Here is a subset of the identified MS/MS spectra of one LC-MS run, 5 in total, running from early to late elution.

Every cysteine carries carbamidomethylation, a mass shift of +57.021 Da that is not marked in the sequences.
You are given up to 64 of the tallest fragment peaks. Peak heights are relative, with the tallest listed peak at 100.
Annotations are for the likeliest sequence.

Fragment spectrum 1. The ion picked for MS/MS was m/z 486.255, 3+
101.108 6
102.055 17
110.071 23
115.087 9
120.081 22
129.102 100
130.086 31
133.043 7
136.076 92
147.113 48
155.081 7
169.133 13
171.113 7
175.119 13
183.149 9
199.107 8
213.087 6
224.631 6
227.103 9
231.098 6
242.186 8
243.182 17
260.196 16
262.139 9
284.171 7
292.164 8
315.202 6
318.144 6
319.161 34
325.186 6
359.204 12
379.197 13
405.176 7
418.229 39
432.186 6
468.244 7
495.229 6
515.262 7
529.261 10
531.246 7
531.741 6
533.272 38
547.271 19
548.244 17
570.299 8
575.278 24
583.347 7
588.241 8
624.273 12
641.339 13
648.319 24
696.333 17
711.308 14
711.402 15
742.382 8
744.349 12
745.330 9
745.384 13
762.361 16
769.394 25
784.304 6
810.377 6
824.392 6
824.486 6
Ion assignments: 102.055 E immonium, 120.081 b2-NH3++, 175.119 y1, 359.204 y3, 570.299 b5, 575.278 y5, 641.339 b6, 745.384 y7, 769.394 b8
Top candidate: VRAENAAGISEPSR (confidence 0.90)
Modifications: none | Calculated monoisotopic mass: 1455.7430 Da

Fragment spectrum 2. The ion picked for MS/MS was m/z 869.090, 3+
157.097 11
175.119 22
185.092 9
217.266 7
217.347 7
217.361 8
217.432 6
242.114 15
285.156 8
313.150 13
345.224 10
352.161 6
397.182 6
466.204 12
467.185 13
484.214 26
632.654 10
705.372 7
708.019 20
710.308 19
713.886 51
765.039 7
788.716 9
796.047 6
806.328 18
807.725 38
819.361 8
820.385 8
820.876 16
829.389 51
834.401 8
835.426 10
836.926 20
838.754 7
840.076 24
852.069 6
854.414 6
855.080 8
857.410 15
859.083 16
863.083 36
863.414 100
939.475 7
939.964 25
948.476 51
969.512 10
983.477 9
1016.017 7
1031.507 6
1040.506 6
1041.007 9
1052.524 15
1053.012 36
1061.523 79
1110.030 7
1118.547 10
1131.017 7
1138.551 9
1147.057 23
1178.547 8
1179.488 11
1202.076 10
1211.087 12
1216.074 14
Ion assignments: 157.097 a2, 175.119 y1, 185.092 b2, 242.114 b3, 285.156 a4, 313.150 b4, 345.224 y3, 352.161 b5-H2O, 397.182 PGAGN internal, 466.204 b6-H2O, 467.185 b6-NH3, 484.214 b6, 705.372 y13-NH3++, 710.308 b8, 713.886 y13++, 788.716 y22+++, 807.725 y23+++, 835.426 y15++, 840.076 y24+++, 863.083 parent-H2O+++, 863.414 parent-NH3+++, 939.475 y17-H2O++, 939.964 y17-NH3++, 948.476 y17++, 1052.524 y19-H2O++, 1053.012 y19-NH3++, 1061.523 y19++, 1110.030 y20-NH3++, 1118.547 y20++, 1131.017 b22++, 1138.551 y21-NH3++, 1147.057 y21++, 1179.488 b12, 1202.076 y23-H2O++, 1211.087 y23++, 1216.074 b24++
Top candidate: SPGAGNPEPEQDCAARAPVRAEAVR (confidence 0.90)
Modifications: only the fixed ones | Calculated monoisotopic mass: 2604.2463 Da

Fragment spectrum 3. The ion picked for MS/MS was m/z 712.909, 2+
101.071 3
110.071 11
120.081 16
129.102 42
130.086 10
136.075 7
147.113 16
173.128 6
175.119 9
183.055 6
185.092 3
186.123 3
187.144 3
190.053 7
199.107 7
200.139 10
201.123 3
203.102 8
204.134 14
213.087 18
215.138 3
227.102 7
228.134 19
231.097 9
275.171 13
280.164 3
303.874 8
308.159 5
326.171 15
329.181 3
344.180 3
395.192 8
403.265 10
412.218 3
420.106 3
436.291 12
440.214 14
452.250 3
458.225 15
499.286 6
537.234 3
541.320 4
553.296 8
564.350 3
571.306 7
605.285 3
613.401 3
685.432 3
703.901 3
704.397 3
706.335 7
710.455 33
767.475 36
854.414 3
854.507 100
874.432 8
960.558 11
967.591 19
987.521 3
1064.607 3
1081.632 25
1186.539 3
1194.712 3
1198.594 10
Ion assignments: 129.102 y1-H2O, 130.086 y1-NH3, 147.113 y1, 173.128 IS-CO internal, 186.123 y2-H2O, 187.144 TL-CO internal, 200.139 KA internal, 201.123 IS internal, 203.102 a2, 204.134 y2, 213.087 b2-H2O, 215.138 TL internal, 228.134 LN internal, 231.097 b2, 275.171 y3, 326.171 b3-H2O, 329.181 TLN internal, 344.180 b3, 403.265 y4, 436.291 PPLK internal, 440.214 b4-H2O, 458.225 b4, 541.320 y11++, 553.296 b5-H2O, 564.350 PPLKAG internal, 571.306 b5, 613.401 y6, 703.901 parent-H2O++, 704.397 parent-NH3++, 710.455 y7, 767.475 y8, 854.507 y9, 967.591 y10, 1064.607 y11-NH3, 1081.632 y11, 1194.712 y12
Top candidate: ETLNISGPPLKAGK (confidence 0.99)
Modifications: none | Calculated monoisotopic mass: 1423.8035 Da

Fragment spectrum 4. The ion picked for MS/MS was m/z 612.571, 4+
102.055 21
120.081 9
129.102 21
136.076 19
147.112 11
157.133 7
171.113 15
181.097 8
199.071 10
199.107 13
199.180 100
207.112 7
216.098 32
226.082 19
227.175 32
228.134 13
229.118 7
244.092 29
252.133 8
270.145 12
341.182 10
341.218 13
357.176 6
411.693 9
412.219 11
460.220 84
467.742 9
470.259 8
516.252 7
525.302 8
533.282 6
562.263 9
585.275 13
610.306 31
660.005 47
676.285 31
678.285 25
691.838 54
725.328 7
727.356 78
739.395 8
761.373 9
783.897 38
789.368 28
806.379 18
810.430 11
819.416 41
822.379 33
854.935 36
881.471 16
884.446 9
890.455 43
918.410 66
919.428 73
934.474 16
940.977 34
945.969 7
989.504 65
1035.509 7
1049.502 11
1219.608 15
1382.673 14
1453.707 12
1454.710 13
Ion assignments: 102.055 E immonium, 129.102 y1-H2O, 136.076 Y immonium, 147.112 y1, 171.113 GL internal, 181.097 PT-H2O internal, 199.107 PT internal, 199.180 a2, 216.098 NE-CO internal, 226.082 NE-H2O internal, 227.175 b2, 228.134 IN internal, 229.118 LD internal, 244.092 NE internal, 252.133 PTA-H2O internal, 270.145 PTA internal, 341.182 PTAA internal, 341.218 b3, 357.176 INE internal, 412.219 PTAAA internal, 467.742 y9++, 470.259 b4, 516.252 y10-H2O++, 525.302 PTAAAI internal, 610.306 y12++, 660.005 y20+++, 678.285 y7, 691.838 y13++, 727.356 y14++, 739.395 b7, 783.897 y15++, 806.379 y8, 810.430 b8, 819.416 y16++, 854.935 y17++, 881.471 b9, 890.455 y18++, 934.474 y9, 940.977 y19++, 989.504 y20++, 1049.502 y10, 1219.608 y12, 1382.673 y13, 1453.707 y14, 1454.710 y14 isotope
Top candidate: IINEPTAAAIAYGLDKKGCAGGEK (confidence 0.99)
Modifications: only the fixed ones | Calculated monoisotopic mass: 2446.2526 Da

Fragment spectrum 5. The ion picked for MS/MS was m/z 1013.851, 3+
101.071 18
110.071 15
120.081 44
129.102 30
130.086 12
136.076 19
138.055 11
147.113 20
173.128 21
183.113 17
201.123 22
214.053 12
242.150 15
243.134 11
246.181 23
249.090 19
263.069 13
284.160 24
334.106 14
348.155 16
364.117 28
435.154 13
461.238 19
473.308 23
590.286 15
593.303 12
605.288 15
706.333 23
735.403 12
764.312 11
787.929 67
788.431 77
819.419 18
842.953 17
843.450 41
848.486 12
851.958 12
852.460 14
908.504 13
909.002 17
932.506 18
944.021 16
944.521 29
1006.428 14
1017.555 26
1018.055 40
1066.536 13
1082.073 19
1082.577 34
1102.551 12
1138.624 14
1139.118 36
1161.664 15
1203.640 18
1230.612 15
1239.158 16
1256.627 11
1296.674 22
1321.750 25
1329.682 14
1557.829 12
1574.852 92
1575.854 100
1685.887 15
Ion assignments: 101.071 Q immonium, 120.081 F immonium, 129.102 y1-H2O, 130.086 y1-NH3, 147.113 y1, 173.128 y3++, 183.113 b2-H2O, 201.123 b2, 242.150 IQ internal, 243.134 EL internal, 246.181 y2, 249.090 TM[Oxidation] internal, 263.069 M[Oxidation]D internal, 284.160 b3-H2O, 334.106 M[Oxidation]DA internal, 348.155 EFA internal, 364.117 TM[Oxidation]D internal, 435.154 TM[Oxidation]DA internal, 461.238 LEFA internal, 473.308 y4, 735.403 y6, 764.312 b7, 787.929 y14++, 788.431 y14++ isotope, 842.953 y15-H2O++, 843.450 y15-NH3++, 848.486 y7, 851.958 y15++, 852.460 y15++ isotope, 908.504 y16++, 909.002 y16++ isotope, 944.021 y17++, 944.521 y17++ isotope, 1017.555 y18++, 1018.055 y18++ isotope, 1082.073 y19++, 1082.577 y19++ isotope, 1138.624 y20++, 1139.118 y20++ isotope, 1161.664 y10, 1557.829 y14-NH3, 1574.852 y14, 1575.854 y14 isotope, 1685.887 y15-NH3
Top candidate: VTTM[Oxidation]DAELEFAIQPNTTGKQLFDQVVK (confidence 0.99)
Modifications: oxidation on M4 | Calculated monoisotopic mass: 3038.5271 Da

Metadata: Sample: Homo sapiens. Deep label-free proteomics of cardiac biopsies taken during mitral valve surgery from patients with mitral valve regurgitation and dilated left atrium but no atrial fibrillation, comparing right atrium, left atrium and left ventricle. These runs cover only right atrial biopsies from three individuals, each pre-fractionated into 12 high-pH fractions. The sample: material: right atrium biopsy; clinical group: mitral valve regurgitation; fraction: 4. Proteolytic enzyme: trypsin. Spectra were acquired by HCD fragmentation; the instrument was Q Exactive.